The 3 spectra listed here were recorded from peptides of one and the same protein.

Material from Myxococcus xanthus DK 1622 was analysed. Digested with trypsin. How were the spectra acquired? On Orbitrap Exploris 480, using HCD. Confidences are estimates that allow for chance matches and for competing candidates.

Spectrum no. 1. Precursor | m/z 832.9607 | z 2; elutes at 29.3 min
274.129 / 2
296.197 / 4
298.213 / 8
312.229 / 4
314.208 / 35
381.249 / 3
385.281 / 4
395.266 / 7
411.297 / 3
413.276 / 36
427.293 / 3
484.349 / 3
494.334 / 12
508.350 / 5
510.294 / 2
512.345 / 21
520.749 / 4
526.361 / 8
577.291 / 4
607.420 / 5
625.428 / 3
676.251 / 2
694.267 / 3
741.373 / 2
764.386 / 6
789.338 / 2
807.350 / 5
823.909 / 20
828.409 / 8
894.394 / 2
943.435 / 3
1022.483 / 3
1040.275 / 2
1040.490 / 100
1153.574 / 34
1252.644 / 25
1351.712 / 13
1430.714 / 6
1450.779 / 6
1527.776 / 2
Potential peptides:
1) TIVVVLPDSGSSYISK: very strong
Labelled peaks: y10 = 1040.490, b4 = 413.276, b3 = 314.208, y11 = 1153.574, y12 = 1252.644, b5 = 512.345, y13 = 1351.712, b5-18 = 494.334, internal-VVV = 298.213, y8 = 828.409, b4-18 = 395.266, y14 = 1450.779, b6-18 = 607.420, y10^2 = 520.749, a4 = 385.281, y11^2 = 577.291, b3-18 = 296.197, internal-IVV = 312.229, b6 = 625.428, a5 = 484.349, internal-IVVV = 411.297, y9 = 943.435, y10-18 = 1022.483, y4 = 510.294, y7 = 741.373

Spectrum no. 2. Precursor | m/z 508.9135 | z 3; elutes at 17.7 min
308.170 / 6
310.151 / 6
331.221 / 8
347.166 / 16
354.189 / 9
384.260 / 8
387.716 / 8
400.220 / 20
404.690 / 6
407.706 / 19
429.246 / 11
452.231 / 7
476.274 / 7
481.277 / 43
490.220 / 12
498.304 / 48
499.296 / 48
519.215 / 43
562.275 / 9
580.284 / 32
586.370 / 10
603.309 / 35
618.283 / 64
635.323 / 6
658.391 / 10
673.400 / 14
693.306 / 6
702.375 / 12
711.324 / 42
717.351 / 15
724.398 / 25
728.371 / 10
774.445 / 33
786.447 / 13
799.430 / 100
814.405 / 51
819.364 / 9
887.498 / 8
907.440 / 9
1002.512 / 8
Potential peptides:
1) GHGISQMPVVGDDGR: very strong
Labelled peaks: y6 = 618.283, y8 = 814.405, y5 = 519.215, b7 = 711.324, b6 = 580.284, y8^2 = 407.706, y3 = 347.166, y7 = 717.351, b9 = 907.440, b6-18 = 562.275, b7-18 = 693.306, b8^2 = 404.690, internal-HGI = 308.170
Probable second peptide in the scan: KALANPEPVIEDAR (3+, m/z 508.28): b4 = 384.260, b5 = 498.304, y5 = 603.309, y6 = 702.375, b7 = 724.398, y7 = 799.430

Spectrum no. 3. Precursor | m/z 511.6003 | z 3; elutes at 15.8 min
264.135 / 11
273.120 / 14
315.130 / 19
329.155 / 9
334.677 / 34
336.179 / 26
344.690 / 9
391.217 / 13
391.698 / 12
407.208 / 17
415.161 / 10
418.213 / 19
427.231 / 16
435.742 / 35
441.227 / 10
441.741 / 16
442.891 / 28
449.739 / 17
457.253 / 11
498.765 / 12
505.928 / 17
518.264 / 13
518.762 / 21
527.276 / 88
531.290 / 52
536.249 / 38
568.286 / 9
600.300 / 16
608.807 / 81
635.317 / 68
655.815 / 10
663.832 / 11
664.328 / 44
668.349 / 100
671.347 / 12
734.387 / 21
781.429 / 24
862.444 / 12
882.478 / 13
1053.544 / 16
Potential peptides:
1) RGDKVDQVVETMR: very strong
Labelled peaks: y5 = 635.317, y4 = 536.249, b6^2 = 336.179, y6 = 734.387, y3 = 407.208, precursor-17^3 = 505.928, b8^2 = 449.739, b6 = 671.347, y7 = 862.444, b7-17^2 = 391.698, b4 = 457.253, b8-17^2 = 441.227, b3 = 329.155

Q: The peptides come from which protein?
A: Cystathionine beta-synthase (MXAN_2041, Q1DAQ3).

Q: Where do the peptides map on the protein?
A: TIVVVLPDSGSSYISK (295-310), RGDKVDQVVETMR (347-359), GHGISQMPVVGDDGR (360-374).

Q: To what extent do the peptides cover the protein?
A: 10% (44 of 455 residues).